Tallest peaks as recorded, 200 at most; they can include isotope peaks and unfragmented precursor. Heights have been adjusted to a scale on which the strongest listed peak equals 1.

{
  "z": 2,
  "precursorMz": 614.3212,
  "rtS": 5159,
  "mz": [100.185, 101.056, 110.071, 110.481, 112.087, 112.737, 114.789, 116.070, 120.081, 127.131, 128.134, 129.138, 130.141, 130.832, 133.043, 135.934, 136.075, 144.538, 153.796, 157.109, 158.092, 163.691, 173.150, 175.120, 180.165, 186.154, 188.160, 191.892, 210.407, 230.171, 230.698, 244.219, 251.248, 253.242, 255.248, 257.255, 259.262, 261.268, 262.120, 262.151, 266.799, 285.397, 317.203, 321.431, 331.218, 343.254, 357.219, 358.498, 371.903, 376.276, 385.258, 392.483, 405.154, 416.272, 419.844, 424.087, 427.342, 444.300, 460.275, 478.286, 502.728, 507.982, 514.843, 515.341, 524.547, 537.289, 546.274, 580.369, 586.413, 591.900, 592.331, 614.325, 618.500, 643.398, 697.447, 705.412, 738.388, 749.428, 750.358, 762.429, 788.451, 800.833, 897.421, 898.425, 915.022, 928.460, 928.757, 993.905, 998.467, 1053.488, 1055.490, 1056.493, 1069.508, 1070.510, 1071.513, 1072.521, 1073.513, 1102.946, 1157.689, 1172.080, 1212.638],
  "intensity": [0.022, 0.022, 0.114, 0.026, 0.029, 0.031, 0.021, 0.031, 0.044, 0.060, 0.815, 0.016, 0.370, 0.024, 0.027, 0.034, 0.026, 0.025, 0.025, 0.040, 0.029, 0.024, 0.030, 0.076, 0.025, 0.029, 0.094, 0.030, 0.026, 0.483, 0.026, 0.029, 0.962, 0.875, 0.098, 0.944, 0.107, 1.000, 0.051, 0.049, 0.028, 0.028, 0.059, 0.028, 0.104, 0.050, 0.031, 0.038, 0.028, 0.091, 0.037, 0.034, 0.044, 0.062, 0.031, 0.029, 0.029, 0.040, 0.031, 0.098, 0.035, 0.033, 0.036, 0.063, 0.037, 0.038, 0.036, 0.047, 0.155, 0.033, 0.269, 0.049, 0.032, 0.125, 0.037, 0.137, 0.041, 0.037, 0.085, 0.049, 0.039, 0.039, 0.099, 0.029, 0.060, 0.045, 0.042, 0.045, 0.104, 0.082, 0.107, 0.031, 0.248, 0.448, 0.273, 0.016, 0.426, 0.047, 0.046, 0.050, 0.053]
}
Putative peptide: (tmt)-TFNITC(cam)SR
Confidence: probable, 90%
Other contenders: none found
Modified residues: a TMT 6/10/11-plex tag on the N-terminus and carbamidomethylation on C6
Elemental formula: C49[13C]4H87N14[15N]O16S
Monoisotopic mass: 1226.6280 Da
Intensity explained: 27%
Bonds covered: 6 of 7
From protein: VWFA domain-containing protein (MGAL_10B018349, A0A8B6BZC7)
Neutral mass: 1226.628 Da
Order taken from the database: T5-C6
Fragment assignments:
175.120 → y1
262.151 → y2
262.120 → y4^2+
750.358 → y6
897.421 → y7
331.218 → b1
478.286 → b2
592.331 → b3
705.412 → b4
157.109 → y1-H2O
158.092 → y1-NH3
405.154 → y3-NH3
460.275 → b2-H2O
788.451 → b5-H2O
614.325 → prec^2+
112.087 → R-NH3 immonium
120.081 → F immonium
133.043 → C(cam) immonium
230.171 → intact tag
127.131 → tag reporter
128.134 → tag reporter
129.138 → tag reporter
130.141 → tag reporter
898.425 → y7 M+1

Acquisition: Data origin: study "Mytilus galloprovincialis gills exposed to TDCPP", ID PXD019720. The specimen is from Mytilus galloprovincialis. Experimental condition: run type: fraction series; material: gills; mixed conditions: control, solvent control (acetone) and TDCPP 10 µg/L at 7 and 28 days; extract: high pH reversed-phase peptide fraction; fraction: fraction 7. For digestion, trypsin was used. Source instrument: LTQ Orbitrap Elite.